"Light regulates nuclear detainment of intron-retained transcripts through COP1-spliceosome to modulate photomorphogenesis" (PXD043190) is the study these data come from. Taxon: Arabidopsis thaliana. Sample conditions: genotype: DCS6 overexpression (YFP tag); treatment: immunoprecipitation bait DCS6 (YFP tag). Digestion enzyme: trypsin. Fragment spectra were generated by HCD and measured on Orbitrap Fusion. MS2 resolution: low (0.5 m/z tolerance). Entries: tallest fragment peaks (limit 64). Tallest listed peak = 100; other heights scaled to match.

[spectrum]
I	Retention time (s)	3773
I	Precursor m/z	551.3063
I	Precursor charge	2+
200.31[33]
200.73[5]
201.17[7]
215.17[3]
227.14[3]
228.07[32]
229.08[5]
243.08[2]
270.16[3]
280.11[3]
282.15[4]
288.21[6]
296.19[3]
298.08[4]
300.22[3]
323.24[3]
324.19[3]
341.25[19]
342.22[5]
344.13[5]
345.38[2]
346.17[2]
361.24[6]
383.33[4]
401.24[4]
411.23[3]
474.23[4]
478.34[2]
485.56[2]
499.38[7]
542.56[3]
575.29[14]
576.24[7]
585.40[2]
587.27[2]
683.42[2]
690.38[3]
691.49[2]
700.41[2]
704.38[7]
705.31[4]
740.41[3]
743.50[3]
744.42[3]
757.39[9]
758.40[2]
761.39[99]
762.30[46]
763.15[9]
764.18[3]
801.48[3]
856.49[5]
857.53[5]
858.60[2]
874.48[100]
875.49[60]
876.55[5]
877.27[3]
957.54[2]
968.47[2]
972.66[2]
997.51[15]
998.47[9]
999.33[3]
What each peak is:
200.31: a2
228.07: b2
288.21: y4^2
323.24: b3-18
324.19: b3-17
341.25: b3
361.24: y2
474.23: y3
575.29: y4
576.24: y4 isotope
704.38: y5
705.31: y5 isotope
761.39: y6
762.30: y6 isotope
856.49: y7-18
874.48: y7
875.49: y7 isotope
Rank 1: NLLGETIWR
Estimated confidence: 99%
Also possible: none close
Modified residues: none
Chemical formula: C50H80N14O14
Theoretical neutral mass: 1100.5978 Da
Share of listed intensity explained: 71%
Cleavages seen: 6 of 8
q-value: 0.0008
Measured neutral mass: 1100.598 Da
Specificity: one end was not made by the enzyme